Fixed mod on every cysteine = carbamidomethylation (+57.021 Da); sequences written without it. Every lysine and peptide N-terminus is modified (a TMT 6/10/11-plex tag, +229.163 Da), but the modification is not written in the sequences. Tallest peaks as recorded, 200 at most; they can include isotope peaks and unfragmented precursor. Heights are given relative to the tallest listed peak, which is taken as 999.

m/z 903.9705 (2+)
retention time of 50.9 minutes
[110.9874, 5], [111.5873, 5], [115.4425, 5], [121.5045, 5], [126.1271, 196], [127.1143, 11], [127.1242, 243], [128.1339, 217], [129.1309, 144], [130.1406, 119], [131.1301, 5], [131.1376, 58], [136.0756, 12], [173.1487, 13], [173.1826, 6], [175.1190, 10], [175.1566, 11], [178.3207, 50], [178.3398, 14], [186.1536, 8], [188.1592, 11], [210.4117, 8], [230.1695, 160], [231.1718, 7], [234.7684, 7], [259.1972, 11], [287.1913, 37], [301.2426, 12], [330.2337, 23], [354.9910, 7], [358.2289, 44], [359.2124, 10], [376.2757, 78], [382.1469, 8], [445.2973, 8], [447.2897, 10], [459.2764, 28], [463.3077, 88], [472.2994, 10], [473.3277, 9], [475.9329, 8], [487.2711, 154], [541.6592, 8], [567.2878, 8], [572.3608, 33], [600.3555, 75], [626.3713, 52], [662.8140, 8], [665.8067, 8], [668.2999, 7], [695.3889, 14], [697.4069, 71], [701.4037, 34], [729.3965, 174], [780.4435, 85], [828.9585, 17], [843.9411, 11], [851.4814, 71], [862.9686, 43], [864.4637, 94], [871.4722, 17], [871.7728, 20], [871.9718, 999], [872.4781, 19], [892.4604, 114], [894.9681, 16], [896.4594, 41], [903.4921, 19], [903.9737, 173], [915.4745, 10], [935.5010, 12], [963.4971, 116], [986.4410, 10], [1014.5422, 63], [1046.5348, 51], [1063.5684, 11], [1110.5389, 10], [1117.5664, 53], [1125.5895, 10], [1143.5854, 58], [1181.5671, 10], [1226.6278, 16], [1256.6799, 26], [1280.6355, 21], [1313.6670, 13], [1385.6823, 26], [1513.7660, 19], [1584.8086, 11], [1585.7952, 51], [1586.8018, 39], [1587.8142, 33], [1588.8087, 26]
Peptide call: GAEIEYAM[Oxidation]AYSK
Confidence: very high
Modified residues: oxidation on M8
Calculated monoisotopic mass: 1805.9275 Da
Intensity explained: 84%
Bond coverage: 11 of 11
Protein match: Myeloid-derived growth factor (MYDGF, Q969H8)
Taxon: Homo sapiens
Residues whose order the peaks leave open: none
Peak identities:
mz,ion
126.1271,reporter
127.1242,reporter
128.1339,reporter
129.1309,reporter
130.1406,reporter
131.1301,reporter
131.1376,reporter
136.0756,imm(Y)
230.1695,intact tag
231.1718,intact tag isotope
259.1972,a1
287.1913,b1
330.2337,a2
358.2289,b2
376.2757,y1
445.2973,y2-H2O
459.2764,a3
463.3077,y2
487.2711,b3
572.3608,a4
600.3555,b4
626.3713,y3
697.4069,y4
701.4037,a5
729.3965,b5
780.4435,y5-CH4SO
851.4814,y6-CH4SO
864.4637,a6
871.9718,precursor-CH4SO++
872.4781,precursor-CH4SO++ isotope
892.4604,b6
894.9681,precursor-H2O++
903.9737,precursor++
915.4745,y6
935.5010,a7
963.4971,b7
1014.5422,y7-CH4SO
1046.5348,b8-CH4SO
1110.5389,b8
1117.5664,b9-CH4SO
1143.5854,y8-CH4SO
1181.5671,b9
1280.6355,b10-CH4SO

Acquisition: Organism(s): Homo sapiens. Recorded for this sample: material: cultured cells. Proteolysis was carried out with trypsin. MS/MS on Orbitrap Fusion Lumos, fragmentation by HCD.